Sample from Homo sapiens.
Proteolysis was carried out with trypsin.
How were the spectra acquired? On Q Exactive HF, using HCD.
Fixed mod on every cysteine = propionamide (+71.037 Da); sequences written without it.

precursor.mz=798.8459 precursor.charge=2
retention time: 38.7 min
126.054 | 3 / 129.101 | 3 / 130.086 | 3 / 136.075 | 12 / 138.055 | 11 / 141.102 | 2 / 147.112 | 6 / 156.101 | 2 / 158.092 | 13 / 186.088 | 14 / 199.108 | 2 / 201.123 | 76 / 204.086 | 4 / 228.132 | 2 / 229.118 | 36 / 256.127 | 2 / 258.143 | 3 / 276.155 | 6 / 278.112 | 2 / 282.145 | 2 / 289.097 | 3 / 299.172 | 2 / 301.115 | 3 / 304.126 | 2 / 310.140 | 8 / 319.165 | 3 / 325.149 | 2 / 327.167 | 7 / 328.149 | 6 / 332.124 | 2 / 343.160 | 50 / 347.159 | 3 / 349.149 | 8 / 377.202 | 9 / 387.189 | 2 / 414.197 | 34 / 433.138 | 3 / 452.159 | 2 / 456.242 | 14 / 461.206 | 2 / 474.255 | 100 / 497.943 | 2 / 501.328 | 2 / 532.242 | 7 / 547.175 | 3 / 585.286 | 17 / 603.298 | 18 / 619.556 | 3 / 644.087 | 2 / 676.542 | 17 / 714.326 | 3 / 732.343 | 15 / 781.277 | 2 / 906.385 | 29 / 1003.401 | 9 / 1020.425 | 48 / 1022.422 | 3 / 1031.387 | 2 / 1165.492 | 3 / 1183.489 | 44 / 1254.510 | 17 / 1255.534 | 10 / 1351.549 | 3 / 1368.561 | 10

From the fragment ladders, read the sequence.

Precursor (2+) at m/z 798.8459: neutral mass 1595.677 Da.

y ions, from the C-terminus, starting at water plus a proton (19.018):
y1 147.112: +128.094 = K
y2 276.155: +129.043 = E
y3 377.202: +101.047 = T
y4 474.255: +97.053 = P
y5 603.298: +129.043 = E
y6 732.343: +129.045 = E
y7 906.385: +174.042 = C(+71.04)
y8 1020.425: +114.040 = N
y9 1183.489: +163.064 = Y
y11 1368.561: +185.072 = a gap (could be A + N, or G + Q, in either order)
From the final y ion to the full peptide (MH+): 228.12 = a gap (could be D + L/I, or E + V, in either order)

The b ions, taken from the N-terminus, build up from a proton (1.007):
b2 229.118: +228.111 = a gap (could be D + L/I, or E + V, or M + P, in either order)
b3 343.160: +114.042 = N
b4 414.197: +71.037 = A

These steps get as far as [228.111]NAYNCEEPTEK, leaving the gaps open.

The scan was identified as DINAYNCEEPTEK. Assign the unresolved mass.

The gap of 228.111 is DI, calculated 228.111.
The peptide's calculated mass is 1595.677 Da.

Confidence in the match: 0.99
Assignments: 147.112 [y1], 276.155 [y2], 377.202 [y3], 474.255 [y4], 603.298 [y5], 732.343 [y6], 906.385 [y7], 1020.425 [y8], 1183.489 [y9], 1368.561 [y11], 229.118 [b2], 343.160 [b3], 414.197 [b4], 129.101 [y1-H2O], 130.086 [y1-NH3], 258.143 [y2-H2O], 456.242 [y4-H2O], 585.286 [y5-H2O], 714.326 [y6-H2O], 1003.401 [y8-NH3], 1351.549 [y11-NH3], 325.149 [b3-H2O], 201.123 [a2], 158.092 [int. NA-CO], 186.088 [int. NA], 199.108 [int. PT], 228.132 [int. IN], 278.112 [int. YN], 289.097 [int. NC], 299.172 [int. INA], 310.140 [int. EPT-H2O], 328.149 [int. EPT], 349.149 [int. NAY], 433.138 [int. CEE], 452.159 [int. YNC], 136.075 [Y immonium]